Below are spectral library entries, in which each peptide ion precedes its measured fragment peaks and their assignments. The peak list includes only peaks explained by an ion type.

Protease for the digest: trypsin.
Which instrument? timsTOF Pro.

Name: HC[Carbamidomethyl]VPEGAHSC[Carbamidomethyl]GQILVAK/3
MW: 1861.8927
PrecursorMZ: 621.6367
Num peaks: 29
298.093 103 b2
317.220 67 y3
379.158 83 b3-18
397.163 133 b3
430.301 50 y4
444.692 27 b8^2
488.211 23 b9^2
492.219 50 int. PEGAH
568.225 42 b10^2
605.248 131 b5-18
671.448 76 y6
717.307 187 b13^2
728.469 29 y7
751.315 194 b7
783.406 34 y15^2
888.381 57 b8
947.409 55 a9
975.416 52 b9
975.537 86 y9
1112.579 123 y10
1192.462 277 b11
1302.491 78 b12-18
1320.519 999 b12
1405.609 166 a13
1415.583 61 b13-18
1433.603 408 b13
1466.743 181 y14
1546.675 160 b14
1862.891 262 p
Estimated confidence: 99%

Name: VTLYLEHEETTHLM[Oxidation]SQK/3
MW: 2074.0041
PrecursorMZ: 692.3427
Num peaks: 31
277.153 88 int. LY
362.202 98 y3
445.242 41 y4-64
558.323 89 y5-64
604.305 55 y5-18
622.328 138 y5
625.637 75 y15^3
678.815 275 y11^2
695.378 124 y6-64
734.327 105 y12-18^2
759.379 219 y6
796.426 67 y7-64
860.434 48 y7
961.475 104 y8
1090.520 84 y9
1219.563 54 y10
1292.617 297 y11-64
1316.628 97 b11
1339.595 102 y11-17
1421.654 152 y12-64
1485.656 424 y12
1580.718 106 y13-18
1598.744 762 y13
1697.817 402 y14-64
1743.784 141 y14-18
1761.807 999 y14
1810.900 409 y15-64
1874.892 654 y15
1911.951 163 y16-64
1975.940 738 y16
2075.009 425 p
Estimated confidence: 99%